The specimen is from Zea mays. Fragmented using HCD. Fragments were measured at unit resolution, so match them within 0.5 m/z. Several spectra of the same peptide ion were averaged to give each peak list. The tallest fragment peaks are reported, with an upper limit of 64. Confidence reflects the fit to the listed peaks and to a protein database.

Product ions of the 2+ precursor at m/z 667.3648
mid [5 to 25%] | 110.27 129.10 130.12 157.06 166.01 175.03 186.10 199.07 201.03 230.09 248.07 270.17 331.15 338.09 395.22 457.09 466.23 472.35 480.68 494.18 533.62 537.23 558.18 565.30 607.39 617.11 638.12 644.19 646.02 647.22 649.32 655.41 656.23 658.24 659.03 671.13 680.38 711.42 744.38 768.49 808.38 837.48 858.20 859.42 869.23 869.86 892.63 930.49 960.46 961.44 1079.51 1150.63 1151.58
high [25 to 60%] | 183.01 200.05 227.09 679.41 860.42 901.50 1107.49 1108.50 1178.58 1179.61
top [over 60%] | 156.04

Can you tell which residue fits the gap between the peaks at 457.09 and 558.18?
The distance between the peaks is 101.09, which fits the residue mass of threonine (T), 101.05.

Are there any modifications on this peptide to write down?
No modification to report.

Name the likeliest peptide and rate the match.
RLPVVNPTTEAH, very strong

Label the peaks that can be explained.
156.04: y1, 227.09: y2, 457.09: y4, 558.18: y5, 655.41: y6, 270.17: b2, 466.23: b4, 565.30: b5, 679.41: b6, 1107.49: b10, 1178.58: b11, 338.09: y3-18, 859.42: b8-18, 860.42: b8-17, 960.46: b9-18, 961.44: b9-17, 129.10: a1, 1150.63: a11, 658.24: parent-18^2, 680.38: b6 iso1, 1108.50: b10 iso1, 1179.61: b11 iso1

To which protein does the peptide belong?
Aminoaldehyde dehydrogenase 1a (AMADH1A, C0P9J6), residues 26 to 37 (other genes whose proteins hold it: 1).

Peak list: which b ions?
b2, b4, b5, b6, b10 and b11.